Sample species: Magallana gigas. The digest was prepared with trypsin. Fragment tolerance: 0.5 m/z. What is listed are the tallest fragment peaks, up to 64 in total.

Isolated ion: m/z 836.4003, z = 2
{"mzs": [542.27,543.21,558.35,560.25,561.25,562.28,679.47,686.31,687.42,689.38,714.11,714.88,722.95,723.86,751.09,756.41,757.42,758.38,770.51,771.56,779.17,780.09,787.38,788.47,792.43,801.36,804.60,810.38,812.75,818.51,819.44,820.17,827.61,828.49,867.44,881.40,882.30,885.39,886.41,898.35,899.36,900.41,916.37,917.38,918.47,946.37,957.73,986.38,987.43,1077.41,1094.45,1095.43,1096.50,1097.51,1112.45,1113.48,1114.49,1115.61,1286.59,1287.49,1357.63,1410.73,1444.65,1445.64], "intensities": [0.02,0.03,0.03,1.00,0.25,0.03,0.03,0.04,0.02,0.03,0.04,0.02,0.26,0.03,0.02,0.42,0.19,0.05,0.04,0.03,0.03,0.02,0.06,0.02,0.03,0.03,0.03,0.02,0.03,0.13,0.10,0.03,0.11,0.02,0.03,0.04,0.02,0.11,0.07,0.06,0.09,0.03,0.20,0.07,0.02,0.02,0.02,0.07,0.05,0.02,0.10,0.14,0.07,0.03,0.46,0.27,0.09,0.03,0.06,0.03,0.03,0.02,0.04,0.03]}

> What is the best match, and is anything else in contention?
  NISAGDQTEPVPSNSR - confident

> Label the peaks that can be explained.
542.27 is y5-H2O+ | 543.21 is y5-NH3+ | 560.25 is y5+ | 561.25 is y5+ iso1 | 686.31 is b7+ | 687.42 is b7+ iso1 | 722.95 is y14++ | 756.41 is y7+ | 757.42 is y7+ iso1 | 787.38 is b8+ | 788.47 is b8+ iso1 | 827.61 is precursor-H2O++ | 867.44 is y8-H2O+ | 885.39 is y8+ | 886.41 is y8+ iso1 | 898.35 is b9-H2O+ | 899.36 is b9-NH3+ | 900.41 is b9-NH3+ iso1 | 916.37 is b9+ | 917.38 is b9+ iso1 | 986.38 is y9+ | 987.43 is y9+ iso1 | 1094.45 is b11-H2O+ | 1095.43 is b11-NH3+ | 1112.45 is b11+ | 1113.48 is b11+ iso1 | 1114.49 is y10+ | 1115.61 is y10+ iso1 | 1286.59 is y12+ | 1287.49 is y12+ iso1 | 1357.63 is y13+ | 1410.73 is b14+ | 1444.65 is y14+ | 1445.64 is y14+ iso1

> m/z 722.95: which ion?
The peak at m/z 722.95 is the ion y14++, which here means the last 14 residues (SAGDQTEPVPSNSR), charge 2+.